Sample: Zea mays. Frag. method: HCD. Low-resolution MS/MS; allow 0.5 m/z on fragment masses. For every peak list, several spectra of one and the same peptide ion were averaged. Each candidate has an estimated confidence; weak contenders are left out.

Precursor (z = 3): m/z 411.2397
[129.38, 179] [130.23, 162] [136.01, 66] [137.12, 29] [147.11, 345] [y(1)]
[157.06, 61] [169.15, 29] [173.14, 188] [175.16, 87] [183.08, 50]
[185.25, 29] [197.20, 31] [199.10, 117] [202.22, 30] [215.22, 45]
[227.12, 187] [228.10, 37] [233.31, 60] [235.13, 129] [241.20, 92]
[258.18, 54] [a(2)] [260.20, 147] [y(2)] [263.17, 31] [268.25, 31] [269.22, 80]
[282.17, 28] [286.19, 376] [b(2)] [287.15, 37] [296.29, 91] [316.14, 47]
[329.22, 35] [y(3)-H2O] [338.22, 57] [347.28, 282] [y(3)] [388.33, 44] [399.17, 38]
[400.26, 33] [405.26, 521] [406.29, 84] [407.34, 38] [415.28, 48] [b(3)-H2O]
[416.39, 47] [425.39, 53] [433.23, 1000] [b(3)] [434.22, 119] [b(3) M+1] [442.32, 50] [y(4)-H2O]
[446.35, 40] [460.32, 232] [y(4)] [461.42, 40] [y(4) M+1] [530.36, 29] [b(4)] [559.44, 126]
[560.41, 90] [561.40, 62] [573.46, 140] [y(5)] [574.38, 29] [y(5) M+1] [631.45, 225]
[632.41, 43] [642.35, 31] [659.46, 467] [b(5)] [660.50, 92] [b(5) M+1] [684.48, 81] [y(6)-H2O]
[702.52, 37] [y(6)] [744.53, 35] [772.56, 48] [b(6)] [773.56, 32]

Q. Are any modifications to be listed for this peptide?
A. No.

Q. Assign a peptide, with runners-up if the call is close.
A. REFPELLSIK (99%)

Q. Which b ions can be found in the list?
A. b2, b3, b4, b5 and b6.

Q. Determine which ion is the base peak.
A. m/z 433.23 is identified as b(3), representing the first 3 residues (REF), charge 1+.